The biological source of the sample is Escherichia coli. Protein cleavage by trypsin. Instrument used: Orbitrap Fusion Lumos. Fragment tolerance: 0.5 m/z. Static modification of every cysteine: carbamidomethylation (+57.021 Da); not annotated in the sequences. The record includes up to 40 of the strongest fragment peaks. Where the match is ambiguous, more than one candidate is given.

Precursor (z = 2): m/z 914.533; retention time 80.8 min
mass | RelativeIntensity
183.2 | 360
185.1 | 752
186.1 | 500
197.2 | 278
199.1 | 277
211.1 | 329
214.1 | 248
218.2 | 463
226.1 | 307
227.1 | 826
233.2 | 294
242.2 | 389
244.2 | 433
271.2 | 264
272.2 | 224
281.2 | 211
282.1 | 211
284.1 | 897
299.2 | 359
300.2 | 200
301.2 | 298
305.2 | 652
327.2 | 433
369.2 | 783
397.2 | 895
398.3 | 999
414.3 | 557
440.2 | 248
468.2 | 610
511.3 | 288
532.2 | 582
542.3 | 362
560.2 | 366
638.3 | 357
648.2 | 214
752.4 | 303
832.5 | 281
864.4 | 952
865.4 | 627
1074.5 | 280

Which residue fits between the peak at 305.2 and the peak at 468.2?
Subtraction gives 163.0, which matches the residue mass of tyrosine (Y) (163.1).

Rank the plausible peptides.
VLKGIDKPIPEGLYSAK (99%)

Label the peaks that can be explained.
185.1 a2; 218.2 y2; 305.2 y3; 398.3 b4; 468.2 y4; 511.3 b5; 638.3 y6; 832.5 b16-18^2; 864.4 y8; 865.4 y8 13C; 1074.5 y10